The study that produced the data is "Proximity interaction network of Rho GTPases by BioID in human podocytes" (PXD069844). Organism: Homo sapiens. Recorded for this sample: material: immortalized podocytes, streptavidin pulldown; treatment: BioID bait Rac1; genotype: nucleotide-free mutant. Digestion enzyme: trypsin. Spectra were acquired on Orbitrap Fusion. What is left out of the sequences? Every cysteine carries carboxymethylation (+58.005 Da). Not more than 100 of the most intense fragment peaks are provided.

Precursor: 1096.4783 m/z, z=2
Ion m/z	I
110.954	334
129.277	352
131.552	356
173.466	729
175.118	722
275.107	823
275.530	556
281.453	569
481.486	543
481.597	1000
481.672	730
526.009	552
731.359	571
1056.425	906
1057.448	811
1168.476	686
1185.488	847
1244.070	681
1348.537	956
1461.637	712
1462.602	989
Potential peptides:
1. CLASGQILYEGLEYCEER	0.90
Error: -1.3 ppm
Source protein: Protein ELYS (AHCTF1, Q8WYP5)
Protein's organism: Homo sapiens
Measured neutral mass: 2190.942 Da
Residues the ladder does not order: C1-L2, A3-I7, G11-E17
What each peak is:
y10	1348.54
y8	1056.43
y9	1185.49
b2	275.11
y1	175.12
y11	1461.64